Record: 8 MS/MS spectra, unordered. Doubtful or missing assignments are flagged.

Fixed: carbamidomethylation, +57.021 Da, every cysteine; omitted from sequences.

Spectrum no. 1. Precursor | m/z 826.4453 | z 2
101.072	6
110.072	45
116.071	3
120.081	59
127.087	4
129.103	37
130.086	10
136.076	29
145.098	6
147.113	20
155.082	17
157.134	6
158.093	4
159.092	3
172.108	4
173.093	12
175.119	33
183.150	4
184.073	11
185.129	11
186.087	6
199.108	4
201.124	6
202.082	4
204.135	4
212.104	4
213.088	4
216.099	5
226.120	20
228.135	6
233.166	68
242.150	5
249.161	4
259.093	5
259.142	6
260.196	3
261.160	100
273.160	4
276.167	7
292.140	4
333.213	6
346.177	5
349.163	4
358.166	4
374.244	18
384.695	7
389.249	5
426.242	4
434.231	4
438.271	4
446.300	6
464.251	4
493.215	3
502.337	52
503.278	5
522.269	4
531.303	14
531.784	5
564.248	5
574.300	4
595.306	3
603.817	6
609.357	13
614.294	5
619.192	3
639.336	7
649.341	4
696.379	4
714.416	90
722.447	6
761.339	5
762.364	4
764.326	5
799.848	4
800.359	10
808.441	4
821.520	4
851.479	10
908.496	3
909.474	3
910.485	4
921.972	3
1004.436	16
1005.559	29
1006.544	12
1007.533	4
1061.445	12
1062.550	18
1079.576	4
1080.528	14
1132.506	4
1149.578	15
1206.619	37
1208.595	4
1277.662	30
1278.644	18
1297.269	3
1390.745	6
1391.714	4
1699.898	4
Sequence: IFLAGSGPGHPDLLTR as its M+1 isotope (confidence 0.99)
Protein match: Siroheme synthase (NCU00602, Q7SI49) | Residues: 329-344
Identified fragments:
mz,ion
175.119,y1 +R
276.167,y2 +T
389.249,y3 +L
502.337,y4 +L
714.416,y6 +PD
851.479,y7 +H
908.496,y8 +G
1005.559,y9 +P
503.278,y9^2+
531.784,y10^2+ +G
1206.619,y12 +GS
603.817,y12^2+
1277.662,y13 +A
639.336,y13^2+
1390.745,y14 +L
261.160,b2 +IF
374.244,b3 +L
1149.578,b12
158.093,y1-NH3
259.142,y2-NH3
595.306,y12-NH3^2+
233.166,a2
127.087,int. GP-CO
155.082,int. GP
157.134,int. LA-CO
184.073,int. GSG-H2O
185.129,int. LA
202.082,int. GSG
212.104,int. GPG
213.088,int. PD
216.099,int. AGS
242.150,int. LAG
292.140,int. PGH
349.163,int. GPGH
110.072,Imm-H
120.081,Imm-F

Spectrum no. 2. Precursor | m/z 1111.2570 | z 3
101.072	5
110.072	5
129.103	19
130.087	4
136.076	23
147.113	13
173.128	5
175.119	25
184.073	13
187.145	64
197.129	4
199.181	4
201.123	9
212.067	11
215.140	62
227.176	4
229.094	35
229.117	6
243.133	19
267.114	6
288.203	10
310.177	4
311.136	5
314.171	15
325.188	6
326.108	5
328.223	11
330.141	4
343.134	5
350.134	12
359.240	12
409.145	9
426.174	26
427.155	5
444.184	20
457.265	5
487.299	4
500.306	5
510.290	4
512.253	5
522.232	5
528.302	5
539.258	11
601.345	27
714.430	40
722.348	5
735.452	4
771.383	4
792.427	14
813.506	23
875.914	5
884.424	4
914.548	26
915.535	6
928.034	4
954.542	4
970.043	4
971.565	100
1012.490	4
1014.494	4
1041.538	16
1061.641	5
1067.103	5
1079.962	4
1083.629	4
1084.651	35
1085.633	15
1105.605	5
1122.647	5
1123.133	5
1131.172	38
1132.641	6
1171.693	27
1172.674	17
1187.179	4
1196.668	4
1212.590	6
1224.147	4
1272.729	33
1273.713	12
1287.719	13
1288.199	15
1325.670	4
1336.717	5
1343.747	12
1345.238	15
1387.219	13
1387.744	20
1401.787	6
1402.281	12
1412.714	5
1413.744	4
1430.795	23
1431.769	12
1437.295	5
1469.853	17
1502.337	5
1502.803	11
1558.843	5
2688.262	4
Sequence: NNNTITVQRPNGSSTTTISATSLGTVLNQALR as its M+2 isotope (confidence 0.75); NNNTITVQRPN[Deamidated]GSSTTTISATSLGTVLNQALR as its M+1 isotope (confidence 0.25)
Deamidation and a 13C precursor both add about 1 Da.
Protein match: Small-subunit processome Utp12 domain-containing protein (NCU08421, Q7SBY7) | Residues: 148-179
Identified fragments (best match):
mz,ion
175.119,y1 +R
288.203,y2 +L
359.240,y3 +A
487.299,y4 +Q
601.345,y5 +N
714.430,y6 +L
813.506,y7 +V
914.548,y8 +T
971.565,y9 +G
1084.651,y10 +L
1171.693,y11 +S
1272.729,y12 +T
1343.747,y13 +A
1430.795,y14 +S
1336.717,y26^2+
1387.219,y27^2+ +T
229.094,b2 +NN
343.134,b3 +N
444.184,b4 +T
1041.538,b9
954.542,y9-NH3
1413.744,y14-NH3
212.067,b2-NH3
326.108,b3-NH3
426.174,b4-H2O
427.155,b4-NH3
539.258,b5-H2O
173.128,int. TV-CO
187.145,int. TI-CO
197.129,int. TI-H2O
201.123,int. TV
215.140,int. TI
330.141,int. NNT
101.072,Imm-Q

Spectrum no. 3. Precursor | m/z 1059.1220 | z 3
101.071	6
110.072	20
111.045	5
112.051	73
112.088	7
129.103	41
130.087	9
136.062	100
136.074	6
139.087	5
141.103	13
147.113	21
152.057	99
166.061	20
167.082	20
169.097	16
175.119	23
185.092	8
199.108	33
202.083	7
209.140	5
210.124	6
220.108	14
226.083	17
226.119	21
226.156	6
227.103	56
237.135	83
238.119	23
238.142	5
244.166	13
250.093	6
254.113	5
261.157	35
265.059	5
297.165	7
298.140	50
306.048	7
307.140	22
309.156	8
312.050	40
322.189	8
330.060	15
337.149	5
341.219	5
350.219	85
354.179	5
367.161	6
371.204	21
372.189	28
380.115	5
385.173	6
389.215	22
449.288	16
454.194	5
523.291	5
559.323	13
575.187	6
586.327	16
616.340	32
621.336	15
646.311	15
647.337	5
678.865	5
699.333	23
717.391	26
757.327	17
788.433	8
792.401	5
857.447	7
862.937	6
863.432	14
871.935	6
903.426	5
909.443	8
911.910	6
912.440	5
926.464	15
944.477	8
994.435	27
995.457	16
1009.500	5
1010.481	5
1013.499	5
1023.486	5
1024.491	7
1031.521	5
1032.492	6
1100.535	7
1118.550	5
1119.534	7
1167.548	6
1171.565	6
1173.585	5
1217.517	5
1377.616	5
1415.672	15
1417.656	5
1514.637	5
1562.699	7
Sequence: VHLVGDSNSNSGSAS[Phospho]PAPEASSSS[Phospho]ATGGIQNK as its M+2 isotope (confidence 0.45); VHLVGDSNSNSGSAS[Phospho]PAPEASSS[Phospho]SATGGIQNK as its M+2 isotope (confidence 0.15); VHLVGDSNSNSGSAS[Phospho]PAPEASS[Phospho]SSATGGIQNK as its M+2 isotope (confidence 0.10); VHLVGDSNSNSGSAS[Phospho]PAPEAS[Phospho]SSSATGGIQNK as its M+2 isotope (confidence 0.10)
The site of the modification is ambiguous.
Protein match: Uncharacterized protein (NCU08358, Q7SGQ7) | Residues: 1414-1445
Identified fragments (best match):
mz,ion
147.113,y1 +K
261.157,y2 +N
389.215,y3 +Q
559.323,y5 +GI
616.340,y6 +G
717.391,y7 +T
788.433,y8 +A
757.327,y15^2+
237.135,b2 +VH
350.219,b3 +L
449.288,b4 +V
621.336,b6 +GD
909.443,b9 +SNS
1023.486,b10 +N
1167.548,b12 +SG
129.103,y1-H2O
130.087,y1-NH3
371.204,y3-H2O
372.189,y3-NH3
857.447,y9-H3PO4
944.477,y10-H3PO4
1031.521,y11-H3PO4
1118.550,y12-H3PO4
1415.672,y15-H3PO4
209.140,a2
298.140,int. APE
385.173,int. PEAS
101.071,Imm-Q
110.072,Imm-H
1024.491,b10 isotope

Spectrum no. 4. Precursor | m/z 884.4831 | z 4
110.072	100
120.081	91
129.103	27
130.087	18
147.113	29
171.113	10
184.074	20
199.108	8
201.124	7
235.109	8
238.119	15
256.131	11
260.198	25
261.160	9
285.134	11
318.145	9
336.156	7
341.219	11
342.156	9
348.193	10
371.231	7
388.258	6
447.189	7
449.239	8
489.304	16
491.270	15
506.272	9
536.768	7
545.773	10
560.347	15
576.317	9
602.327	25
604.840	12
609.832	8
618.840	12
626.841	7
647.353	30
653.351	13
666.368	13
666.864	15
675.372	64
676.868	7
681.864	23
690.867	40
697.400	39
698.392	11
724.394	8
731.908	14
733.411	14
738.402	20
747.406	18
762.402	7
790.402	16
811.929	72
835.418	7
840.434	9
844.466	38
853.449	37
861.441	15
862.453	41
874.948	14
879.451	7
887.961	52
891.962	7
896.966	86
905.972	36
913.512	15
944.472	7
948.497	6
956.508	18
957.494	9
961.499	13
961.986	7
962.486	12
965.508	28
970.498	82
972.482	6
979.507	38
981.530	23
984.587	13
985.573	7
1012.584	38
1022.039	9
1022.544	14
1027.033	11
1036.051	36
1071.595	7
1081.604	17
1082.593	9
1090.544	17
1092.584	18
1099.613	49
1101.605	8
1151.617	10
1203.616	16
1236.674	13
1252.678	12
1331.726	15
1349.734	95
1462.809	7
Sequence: SSASLRPLTVSHGSLETSFLIPTGLHFHATQLK as its M+2 isotope (confidence 0.99)
Protein match: Fatty acid synthase subunit beta (cel-2, V5IMJ4) | Residues: 17-49
Identified fragments:
mz,ion
147.113,y1 +K
260.198,y2 +L
388.258,y3 +Q
489.304,y4 +T
560.347,y5 +A
697.400,y6 +H
844.466,y7 +F
981.530,y8 +H
491.270,y8^2+
1151.617,y10 +GL
576.317,y10^2+
1252.678,y11 +T
626.841,y11^2+
1349.734,y12 +P
675.372,y12^2+
1462.809,y13 +I
731.908,y13^2+
602.327,b6
913.512,b9 +PLT
1012.584,b10 +V
1099.613,b11 +S
1236.674,b12 +H
618.840,b12^2+
647.353,b13^2+ +G
690.867,b14^2+ +S
747.406,b15^2+ +L
811.929,b16^2+ +E
862.453,b17^2+ +T
905.972,b18^2+ +S
979.507,b19^2+ +F
1036.051,b20^2+ +L
1092.584,b21^2+ +I
129.103,y1-H2O
130.087,y1-NH3
371.231,y3-NH3
1331.726,y12-H2O
666.368,y12-H2O^2+
666.864,y12-NH3^2+
1081.604,b11-H2O
1082.593,b11-NH3
609.832,b12-H2O^2+
681.864,b14-H2O^2+
738.402,b15-H2O^2+
853.449,b17-H2O^2+
896.966,b18-H2O^2+
970.498,b19-H2O^2+
1027.033,b20-H2O^2+
984.587,a10
171.113,int. GL
199.108,int. PT
201.124,int. SL
235.109,int. SF
238.119,int. PTG-H2O
256.131,int. PTG
261.160,int. FL
285.134,int. HF
318.145,int. TSF-H2O
336.156,int. TSF
348.193,int. SFL
449.239,int. TSFL
506.272,int. PTGLH
110.072,Imm-H
120.081,Imm-F

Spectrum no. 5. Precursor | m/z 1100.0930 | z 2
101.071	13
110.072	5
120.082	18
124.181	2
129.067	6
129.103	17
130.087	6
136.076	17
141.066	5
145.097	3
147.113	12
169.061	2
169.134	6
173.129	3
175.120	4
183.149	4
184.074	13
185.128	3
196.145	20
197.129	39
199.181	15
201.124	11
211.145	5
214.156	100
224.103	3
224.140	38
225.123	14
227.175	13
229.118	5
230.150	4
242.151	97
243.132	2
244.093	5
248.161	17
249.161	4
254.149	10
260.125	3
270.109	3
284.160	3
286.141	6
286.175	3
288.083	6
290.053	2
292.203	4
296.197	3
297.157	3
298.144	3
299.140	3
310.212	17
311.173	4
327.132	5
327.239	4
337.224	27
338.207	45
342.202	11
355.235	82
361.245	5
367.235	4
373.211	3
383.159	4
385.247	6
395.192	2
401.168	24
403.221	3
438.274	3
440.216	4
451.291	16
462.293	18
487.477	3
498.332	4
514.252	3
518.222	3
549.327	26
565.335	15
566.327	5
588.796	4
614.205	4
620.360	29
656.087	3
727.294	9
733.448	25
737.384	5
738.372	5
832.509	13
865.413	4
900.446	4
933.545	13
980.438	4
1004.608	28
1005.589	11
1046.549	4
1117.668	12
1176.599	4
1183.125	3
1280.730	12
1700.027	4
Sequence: QLILDGDYYLATVLASTLTK as its M+1 isotope (confidence 0.99)
Protein match: Coatomer subunit beta (NCU04404, Q7RZ70) | Residues: 555-574
Identified fragments:
mz,ion
147.113,y1 +K
248.161,y2 +T
361.245,y3 +L
462.293,y4 +T
549.327,y5 +S
620.360,y6 +A
733.448,y7 +L
832.509,y8 +V
933.545,y9 +T
1004.608,y10 +A
1117.668,y11 +L
1280.730,y12 +Y
242.151,b2 +QL
355.235,b3 +I
129.103,y1-H2O
130.087,y1-NH3
230.150,y2-H2O
224.140,b2-H2O
225.123,b2-NH3
337.224,b3-H2O
338.207,b3-NH3
451.291,b4-NH3
565.335,b5-H2O
566.327,b5-NH3
737.384,b7-H2O
738.372,b7-NH3
900.446,b8-H2O
1176.599,b10-H2O
101.071,a1
214.156,a2
327.239,a3
173.129,int. TV-CO
185.128,int. LA
199.181,int. LI-CO
201.124,int. TV
227.175,int. LI
229.118,int. LD
260.125,int. AST
286.141,int. LDG
286.175,int. LAT
288.083,int. DGD
299.140,int. YY-CO
327.132,int. YY
342.202,int. ILD
373.211,int. LAST
385.247,int. LATV
401.168,int. LDGD
403.221,int. STLT
440.216,int. YYL
136.076,Imm-Y

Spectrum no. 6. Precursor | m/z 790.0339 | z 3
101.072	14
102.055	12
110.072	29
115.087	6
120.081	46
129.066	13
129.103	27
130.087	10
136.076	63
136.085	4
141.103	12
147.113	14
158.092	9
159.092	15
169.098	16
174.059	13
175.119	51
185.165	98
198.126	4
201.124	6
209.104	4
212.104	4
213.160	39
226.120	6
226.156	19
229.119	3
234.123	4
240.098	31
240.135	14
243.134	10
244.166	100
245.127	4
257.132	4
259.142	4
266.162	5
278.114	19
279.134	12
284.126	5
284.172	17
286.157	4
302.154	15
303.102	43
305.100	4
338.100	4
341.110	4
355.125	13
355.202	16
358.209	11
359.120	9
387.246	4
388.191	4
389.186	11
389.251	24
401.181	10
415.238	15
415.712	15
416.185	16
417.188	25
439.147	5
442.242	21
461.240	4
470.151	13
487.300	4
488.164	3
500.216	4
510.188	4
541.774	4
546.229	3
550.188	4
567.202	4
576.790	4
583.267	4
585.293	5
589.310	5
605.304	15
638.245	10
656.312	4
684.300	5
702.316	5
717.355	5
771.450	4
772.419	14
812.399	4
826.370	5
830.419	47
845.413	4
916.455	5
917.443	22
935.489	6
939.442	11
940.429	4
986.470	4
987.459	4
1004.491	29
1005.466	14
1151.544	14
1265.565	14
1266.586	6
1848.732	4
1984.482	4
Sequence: LVEQDDPAAYN[Deamidated]FSSPQYSAHK (confidence 0.50); LVEQDDPAAYNFSSPQYSAHK as its M+1 isotope (confidence 0.40)
Deamidation and a 13C precursor both add about 1 Da.
Protein match: Cell division cycle protein 123 (NCU06497, Q7RYH8) | Residues: 432-452
Identified fragments (best match):
mz,ion
147.113,y1 +K
284.172,y2 +H
442.242,y4 +SA
605.304,y5 +Y
830.419,y7 +PQ
415.712,y7^2+
917.443,y8 +S
1004.491,y9 +S
1151.544,y10 +F
1266.586,y11 +N[Deamidated]
213.160,b2 +LV
585.293,b5 +EQD
939.442,b9
129.103,y1-H2O
130.087,y1-NH3
266.162,y2-H2O
812.399,y7-H2O
986.470,y9-H2O
987.459,y9-NH3
826.370,y15-NH3^2+
185.165,a2
240.135,int. PAA
284.126,int. DPA
359.120,int. QDD
488.164,int. EQDD
101.072,Imm-Q
102.055,Imm-E
110.072,Imm-H
120.081,Imm-F
136.076,Imm-Y

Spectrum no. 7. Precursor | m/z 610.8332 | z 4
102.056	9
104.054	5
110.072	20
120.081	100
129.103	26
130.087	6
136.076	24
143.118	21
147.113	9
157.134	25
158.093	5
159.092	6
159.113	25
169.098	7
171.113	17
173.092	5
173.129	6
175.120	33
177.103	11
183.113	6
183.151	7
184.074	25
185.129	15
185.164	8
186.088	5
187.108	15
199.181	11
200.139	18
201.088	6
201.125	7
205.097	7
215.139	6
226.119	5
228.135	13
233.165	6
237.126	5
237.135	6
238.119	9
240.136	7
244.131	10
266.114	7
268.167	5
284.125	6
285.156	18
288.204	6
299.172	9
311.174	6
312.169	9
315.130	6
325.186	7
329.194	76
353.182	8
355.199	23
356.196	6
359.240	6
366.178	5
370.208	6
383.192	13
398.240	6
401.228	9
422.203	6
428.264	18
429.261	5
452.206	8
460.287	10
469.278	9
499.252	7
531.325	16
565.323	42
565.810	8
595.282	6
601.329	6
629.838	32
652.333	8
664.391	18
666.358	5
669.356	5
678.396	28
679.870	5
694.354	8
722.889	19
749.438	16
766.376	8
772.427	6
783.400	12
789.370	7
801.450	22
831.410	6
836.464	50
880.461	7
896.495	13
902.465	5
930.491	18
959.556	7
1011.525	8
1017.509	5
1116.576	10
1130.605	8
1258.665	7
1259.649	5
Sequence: VANLAAENIVSVGASLEHVHVPGR as its M+1 isotope (confidence 0.98)
Protein match: Dihydroxyacetone kinase 1 (dak-1, Q1K7A2) | Residues: 209-232
Identified fragments:
mz,ion
175.120,y1 +R
329.194,y3 +PG
428.264,y4 +V
565.323,y5 +H
664.391,y6 +V
801.450,y7 +H
401.228,y7^2+
930.491,y8 +E
1130.605,y10 +SL
565.810,y10^2+
601.329,y11^2+ +A
1258.665,y12 +G
629.838,y12^2+
722.889,y14^2+ +SV
772.427,y15^2+ +V
171.113,b2 +VA
285.156,b3 +N
398.240,b4 +L
469.278,b5 +A
669.356,b7 +AE
783.400,b8 +N
896.495,b9 +I
158.093,y1-NH3
312.169,y3-NH3
652.333,b7-NH3
766.376,b8-NH3
143.118,a2
226.119,int. SVG-H2O
228.135,int. VGA
244.131,int. SVG
299.172,int. ANL
315.130,int. AEN
366.178,int. EHV
370.208,int. ANLA
102.056,Imm-E
110.072,Imm-H

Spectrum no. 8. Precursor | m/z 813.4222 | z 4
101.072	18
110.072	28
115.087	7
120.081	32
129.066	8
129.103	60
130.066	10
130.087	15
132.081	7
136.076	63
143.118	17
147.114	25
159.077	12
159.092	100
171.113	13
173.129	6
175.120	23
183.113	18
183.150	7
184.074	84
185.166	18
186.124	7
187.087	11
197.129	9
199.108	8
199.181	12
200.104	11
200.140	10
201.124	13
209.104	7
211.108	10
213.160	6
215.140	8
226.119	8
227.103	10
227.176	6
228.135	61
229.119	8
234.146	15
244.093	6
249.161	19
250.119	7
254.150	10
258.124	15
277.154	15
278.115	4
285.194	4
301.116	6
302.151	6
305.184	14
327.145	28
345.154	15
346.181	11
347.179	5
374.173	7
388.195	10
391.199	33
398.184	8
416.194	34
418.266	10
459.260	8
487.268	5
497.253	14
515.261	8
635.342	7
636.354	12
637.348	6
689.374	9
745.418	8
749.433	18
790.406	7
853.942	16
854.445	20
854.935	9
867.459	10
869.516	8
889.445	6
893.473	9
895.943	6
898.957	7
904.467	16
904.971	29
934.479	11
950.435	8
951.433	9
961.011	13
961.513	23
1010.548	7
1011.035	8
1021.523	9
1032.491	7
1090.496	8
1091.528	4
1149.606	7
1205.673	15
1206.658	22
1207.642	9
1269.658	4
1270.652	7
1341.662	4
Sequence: LNYLVGDQTYTIAHFDKPM[Oxidation]YILGYLQR as its M+2 isotope (confidence 0.90)
Protein match: Coatomer subunit beta' (NCU07319, Q7SA43) | Residues: 545-571
Identified fragments:
mz,ion
175.120,y1 +R
636.354,y5
749.433,y6 +L
1269.658,y10
635.342,y10^2+
898.957,y14^2+
934.479,y15^2+ +A
228.135,b2 +LN
391.199,b3 +Y
1205.673,y10-CH4SO
211.108,b2-NH3
374.173,b3-NH3
200.140,a2
301.116,int. GDQ
101.072,Imm-Q
110.072,Imm-H
120.081,Imm-F
136.076,Imm-Y
1270.652,y10 isotope

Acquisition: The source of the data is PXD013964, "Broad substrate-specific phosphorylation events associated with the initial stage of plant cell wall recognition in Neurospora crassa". The sample was sourced from Neurospora crassa. Cleaved with trypsin. Mass spectrometer: Q Exactive.